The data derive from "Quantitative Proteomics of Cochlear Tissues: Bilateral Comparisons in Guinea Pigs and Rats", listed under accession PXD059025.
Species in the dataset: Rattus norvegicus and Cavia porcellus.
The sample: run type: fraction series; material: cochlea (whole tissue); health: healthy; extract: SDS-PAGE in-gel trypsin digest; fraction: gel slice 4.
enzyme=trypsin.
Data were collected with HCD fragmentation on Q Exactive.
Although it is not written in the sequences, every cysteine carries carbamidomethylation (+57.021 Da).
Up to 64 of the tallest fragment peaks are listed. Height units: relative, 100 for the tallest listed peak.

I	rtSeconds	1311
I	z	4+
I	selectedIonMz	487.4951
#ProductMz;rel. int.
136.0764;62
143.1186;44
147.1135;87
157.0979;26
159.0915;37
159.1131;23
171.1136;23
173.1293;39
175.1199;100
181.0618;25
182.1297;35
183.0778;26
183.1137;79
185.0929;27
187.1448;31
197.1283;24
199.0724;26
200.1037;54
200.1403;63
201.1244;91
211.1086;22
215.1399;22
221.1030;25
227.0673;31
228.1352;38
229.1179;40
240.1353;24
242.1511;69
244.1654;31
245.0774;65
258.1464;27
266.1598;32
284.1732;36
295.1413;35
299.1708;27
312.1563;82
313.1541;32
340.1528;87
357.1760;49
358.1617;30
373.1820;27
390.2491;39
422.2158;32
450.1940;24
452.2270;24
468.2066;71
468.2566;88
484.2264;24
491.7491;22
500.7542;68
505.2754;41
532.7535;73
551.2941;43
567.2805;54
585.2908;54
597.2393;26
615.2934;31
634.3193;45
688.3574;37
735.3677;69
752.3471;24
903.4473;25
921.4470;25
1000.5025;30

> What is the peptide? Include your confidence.
EDIQVAQVPSQHM(ox)PSHK
How sure: 0.95

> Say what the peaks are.
y1+ (147.11); b2-H2O+ (227.07); b2+ (245.08); y2-H2O+ (266.16); y2+ (284.17); int. PSQ-H2O (295.14); int. QVA (299.17); int. PSQ (313.15); b3-H2O+ (340.15); int. DIQ (357.18); b3+ (358.16); y8-CH4SO++ (452.23); b4-H2O+ (468.21); y4+ (468.26); y8++ (484.23); y9-CH4SO++ (500.75); y9++ (532.75); y5-CH4SO+ (551.29); b5-H2O+ (567.28); b5+ (585.29); y5+ (615.29); y6-CH4SO+ (688.36); y6+ (752.35); y8-CH4SO+ (903.45); y9-CH4SO+ (1000.50)

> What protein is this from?
Serine proteinase inhibitor A3K (SERPINA3K, P22323, Cavia porcellus), residues 25 to 41.

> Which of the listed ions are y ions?
y1, y2, y4, y5, y6, y8 and y9.

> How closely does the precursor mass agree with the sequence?
+10.1 ppm, based on a calculated m/z of 487.4902.